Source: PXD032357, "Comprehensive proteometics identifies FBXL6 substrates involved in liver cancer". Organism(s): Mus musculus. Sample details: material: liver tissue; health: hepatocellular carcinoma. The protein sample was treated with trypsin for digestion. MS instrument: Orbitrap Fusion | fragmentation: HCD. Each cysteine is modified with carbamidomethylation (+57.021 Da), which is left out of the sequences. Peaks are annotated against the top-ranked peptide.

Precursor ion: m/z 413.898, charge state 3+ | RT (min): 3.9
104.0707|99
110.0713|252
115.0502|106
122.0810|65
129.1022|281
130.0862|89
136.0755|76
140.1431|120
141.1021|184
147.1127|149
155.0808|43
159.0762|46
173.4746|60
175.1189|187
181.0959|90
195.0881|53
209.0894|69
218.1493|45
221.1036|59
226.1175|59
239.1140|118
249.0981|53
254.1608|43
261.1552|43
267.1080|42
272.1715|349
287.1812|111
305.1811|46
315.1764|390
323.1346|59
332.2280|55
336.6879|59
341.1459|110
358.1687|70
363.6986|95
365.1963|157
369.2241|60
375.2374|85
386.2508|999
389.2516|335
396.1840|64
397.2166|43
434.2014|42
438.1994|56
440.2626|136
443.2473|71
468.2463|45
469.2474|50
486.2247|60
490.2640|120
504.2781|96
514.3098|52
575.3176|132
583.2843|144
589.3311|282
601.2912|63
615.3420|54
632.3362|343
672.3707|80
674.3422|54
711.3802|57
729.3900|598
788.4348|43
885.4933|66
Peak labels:
* 147.1127 = y1
* 389.2516 = y2
* 504.2781 = y3
* 575.3176 = y4
* 632.3362 = y5
* 729.3900 = y6
* 365.1963 = y6^2
* 315.1764 = b3
* 129.1022 = y1-H2O
* 130.0862 = y1-NH3
* 711.3802 = y6-H2O
* 490.2640 = y9-NH3^2
* 397.2166 = b4-NH3
* 287.1812 = a3
* 226.1175 = int PGA
* 341.1459 = int PGAD
* 438.1994 = int PPGAD
* 583.2843 = int PGADK[GG]
Best hit: RSAVPPGADK[GG]K (prob. 99%)
Theoretical neutral mass: 1238.6731 Da
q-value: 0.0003
Precursor neutral mass: 1238.672 Da